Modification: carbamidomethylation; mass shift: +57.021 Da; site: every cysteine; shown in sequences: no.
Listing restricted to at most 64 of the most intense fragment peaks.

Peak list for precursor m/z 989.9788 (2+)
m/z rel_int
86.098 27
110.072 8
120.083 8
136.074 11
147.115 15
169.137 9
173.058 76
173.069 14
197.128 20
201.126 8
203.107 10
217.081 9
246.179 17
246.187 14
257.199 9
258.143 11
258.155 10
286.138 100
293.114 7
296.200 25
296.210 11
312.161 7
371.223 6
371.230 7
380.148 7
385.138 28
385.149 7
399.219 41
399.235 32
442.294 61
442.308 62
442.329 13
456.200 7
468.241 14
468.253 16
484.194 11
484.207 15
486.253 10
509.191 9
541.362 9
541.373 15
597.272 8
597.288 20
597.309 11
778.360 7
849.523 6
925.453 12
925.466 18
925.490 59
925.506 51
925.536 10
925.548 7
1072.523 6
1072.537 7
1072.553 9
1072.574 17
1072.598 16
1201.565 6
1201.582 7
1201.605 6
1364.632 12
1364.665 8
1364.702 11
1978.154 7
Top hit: (+43.01)-ELLSEYEFPGDDVPVVK (90%)
Mods: carbamylation on the N-terminus; Calculated monoisotopic mass: 1977.9571 Da; Error: -7.1 ppm; Explained intensity: 50%; Cleavages seen: 12 of 16; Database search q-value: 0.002; Organism: Streptomyces globisporus; Order not shown by the fragments: P9-D12, P14-V15
Fragment assignments:
286.138 b2
173.058 b1
442.308 y4
925.506 y9
399.219 b3
86.098 Imm-L/I
197.128 internal VP
597.288 b5-18
246.179 y2
1072.574 y10
147.115 y1
541.373 y5
468.241 b4-18
136.074 Imm-Y
258.143 a2
486.253 b4
217.081 internal SE
1364.665 y12
120.083 Imm-F
778.360 b6
293.114 internal EY
371.230 a3
1201.605 y11

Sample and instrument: Organism: Streptomyces globisporus. Conditions of this sample: material: mycelium; setting: rhizosphere isolate of wild medicinal plants; medium: ISP-4 broth; time: 3 days growth; extract: intracellular proteins, tryptic digest. Proteolytic enzyme: trypsin. Measured on TripleTOF 5600.